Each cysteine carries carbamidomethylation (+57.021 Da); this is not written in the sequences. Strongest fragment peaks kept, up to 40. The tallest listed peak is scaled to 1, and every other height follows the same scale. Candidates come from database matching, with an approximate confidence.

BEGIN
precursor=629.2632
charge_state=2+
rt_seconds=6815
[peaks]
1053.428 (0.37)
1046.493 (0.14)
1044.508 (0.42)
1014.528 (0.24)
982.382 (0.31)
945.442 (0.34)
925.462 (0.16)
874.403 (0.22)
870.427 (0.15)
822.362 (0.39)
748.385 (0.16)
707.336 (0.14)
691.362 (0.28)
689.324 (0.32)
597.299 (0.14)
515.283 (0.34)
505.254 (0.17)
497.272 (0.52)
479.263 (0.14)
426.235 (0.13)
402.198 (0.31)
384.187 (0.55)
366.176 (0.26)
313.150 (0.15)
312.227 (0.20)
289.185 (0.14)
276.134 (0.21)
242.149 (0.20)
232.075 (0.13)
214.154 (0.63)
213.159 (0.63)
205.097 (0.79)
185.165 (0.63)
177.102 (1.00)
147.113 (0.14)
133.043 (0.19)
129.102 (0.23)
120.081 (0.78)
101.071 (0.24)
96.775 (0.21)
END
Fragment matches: 120.081 immonium F, 129.102 y1-H2O, 133.043 immonium C(cam), 147.113 y1, 177.102 a2, 205.097 b2, 276.134 b3, 289.185 y3, 689.324 y6-H2O, 707.336 y6, 822.362 y7, 1053.428 y9
Sequence: GFACDW(ox)TDAAK
Probability correct: 0.75

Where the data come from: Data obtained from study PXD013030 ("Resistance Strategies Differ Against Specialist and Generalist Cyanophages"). Recorded for this sample: organism: Synechococcus; treatment: cyanophage infection. The peptides result from digestion with trypsin. Run on Q Exactive, fragmented with HCD.